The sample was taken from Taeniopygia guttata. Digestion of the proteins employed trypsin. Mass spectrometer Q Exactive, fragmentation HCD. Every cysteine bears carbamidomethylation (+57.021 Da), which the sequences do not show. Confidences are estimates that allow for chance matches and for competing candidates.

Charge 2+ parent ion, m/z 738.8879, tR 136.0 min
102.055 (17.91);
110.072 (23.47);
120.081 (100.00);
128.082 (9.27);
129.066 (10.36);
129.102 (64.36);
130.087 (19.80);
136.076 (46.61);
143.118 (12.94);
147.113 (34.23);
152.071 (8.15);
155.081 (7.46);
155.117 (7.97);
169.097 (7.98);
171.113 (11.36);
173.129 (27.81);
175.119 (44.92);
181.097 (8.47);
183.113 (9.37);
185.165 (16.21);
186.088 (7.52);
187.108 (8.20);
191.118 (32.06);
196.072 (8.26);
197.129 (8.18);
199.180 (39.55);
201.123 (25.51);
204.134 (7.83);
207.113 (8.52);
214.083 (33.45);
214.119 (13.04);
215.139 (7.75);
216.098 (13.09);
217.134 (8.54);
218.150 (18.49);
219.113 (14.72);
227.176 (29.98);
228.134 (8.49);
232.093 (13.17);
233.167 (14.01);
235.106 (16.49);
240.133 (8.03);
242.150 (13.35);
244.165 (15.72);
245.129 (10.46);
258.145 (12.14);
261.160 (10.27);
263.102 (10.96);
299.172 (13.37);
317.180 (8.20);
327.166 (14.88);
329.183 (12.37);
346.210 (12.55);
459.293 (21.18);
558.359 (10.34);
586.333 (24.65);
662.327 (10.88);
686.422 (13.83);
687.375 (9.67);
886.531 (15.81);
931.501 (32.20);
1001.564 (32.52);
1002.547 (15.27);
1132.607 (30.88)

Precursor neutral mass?
That works out to 1475.761 Da: (m/z − 1.00728) × 2.

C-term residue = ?
Lysine, K.

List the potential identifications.
GSSLMDTVQVLQAK [0.99]

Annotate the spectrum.
y1-H2O = 129.102, y1-NH3 = 130.087, y1 = 147.113, y2-NH3 = 201.123, b3-H2O = 214.083, y2 = 218.150, b3 = 232.093, b4-H2O = 327.166, y3-NH3 = 329.183, y3 = 346.210, y4 = 459.293, y5 = 558.359, y6 = 686.422, y8 = 886.531, y9 = 1001.564, y10 = 1132.607

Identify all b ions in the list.
b3.

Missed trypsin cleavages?
No, none.

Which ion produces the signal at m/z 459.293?
Identity of m/z 459.293: y4 - the last 4 residues (LQAK), charge 1+.

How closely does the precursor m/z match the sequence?
With a calculated m/z of 738.8900, the error comes to -2.8 ppm.